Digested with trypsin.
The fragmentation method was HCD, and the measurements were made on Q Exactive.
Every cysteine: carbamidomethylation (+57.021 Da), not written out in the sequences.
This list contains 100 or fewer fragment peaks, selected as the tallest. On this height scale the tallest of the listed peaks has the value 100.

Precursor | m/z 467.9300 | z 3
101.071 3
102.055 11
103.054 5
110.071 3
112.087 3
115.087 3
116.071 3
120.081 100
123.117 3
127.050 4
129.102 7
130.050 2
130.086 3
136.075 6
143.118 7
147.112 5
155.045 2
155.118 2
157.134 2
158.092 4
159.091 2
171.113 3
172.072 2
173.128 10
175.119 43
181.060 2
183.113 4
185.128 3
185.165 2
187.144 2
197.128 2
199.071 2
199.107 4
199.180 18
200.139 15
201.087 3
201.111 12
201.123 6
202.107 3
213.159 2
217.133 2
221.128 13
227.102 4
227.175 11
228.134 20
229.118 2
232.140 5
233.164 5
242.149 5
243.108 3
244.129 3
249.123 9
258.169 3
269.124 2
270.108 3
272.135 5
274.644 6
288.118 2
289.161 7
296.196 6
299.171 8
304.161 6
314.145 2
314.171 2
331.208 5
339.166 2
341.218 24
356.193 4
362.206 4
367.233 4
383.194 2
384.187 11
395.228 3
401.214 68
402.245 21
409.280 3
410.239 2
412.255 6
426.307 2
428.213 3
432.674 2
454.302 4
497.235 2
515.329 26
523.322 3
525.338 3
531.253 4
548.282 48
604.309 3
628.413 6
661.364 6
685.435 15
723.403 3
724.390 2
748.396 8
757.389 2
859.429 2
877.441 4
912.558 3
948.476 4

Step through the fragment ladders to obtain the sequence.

The 3+ precursor at m/z 467.9300 corresponds to a neutral mass of 1400.768 Da.

Series: y; read from: C-terminus; start: water plus a proton (19.018):
y1 175.119: +156.101 = R
y2 304.161: +129.042 = E
y3 401.214: +97.053 = P
y4 548.282: +147.068 = F
y5 661.364: +113.082 = L/I
y6 748.396: +87.032 = S
y7 877.441: +129.045 = E
y8 948.476: +71.035 = A
The gap from the last y ion to the whole peptide (MH+) is 453.30, which corresponds to a gap, left open

b ladder as read from the N-terminus, with a proton (1.007) as the base:
b2 227.175: +226.168 = perhaps L/I + L/I
b3 341.218: +114.043 = N
b4 454.302: +113.084 = L/I
b5 525.338: +71.036 = A

Together the steps give {226.168}NLAESLFPER, with each open stretch written as its mass. Any L could be I.

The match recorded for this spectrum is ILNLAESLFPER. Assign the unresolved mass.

The gap of 226.168 is IL, calculated 226.168.
Calculated mass 1400.766 Da; observed 1400.768 Da.

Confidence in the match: 99%
Fragment assignments: Imm-E 102.06, Imm-R-NH3 112.09, Imm-F 120.08, int(LA-CO) 157.13, y1-NH3 158.09, int(SL-CO) 173.13, y1 175.12, int(SL-H2O) 183.11, int(LA) 185.13, int(PE-CO) 199.11, a2 199.18, int(LN-CO) 200.14, int(AE) 201.09, y3(2+) 201.11, int(SL) 201.12, int(PE) 227.10, b2 227.18, int(LN) 228.13, int(AES-H2O) 270.11, y4(2+) 274.64, int(AES) 288.12, int(NLA) 299.17, y2 304.16, int(LAE) 314.17, b3 341.22, y3-NH3 384.19, y3 401.21, int(LNLA) 412.26, a4 426.31, int(NLAE) 428.21, b4 454.30, b5 525.34, y4-NH3 531.25, y4 548.28, y5 661.36, b7-H2O 723.40, b7-NH3 724.39, y6 748.40, y7-H2O 859.43, y7 877.44, y8 948.48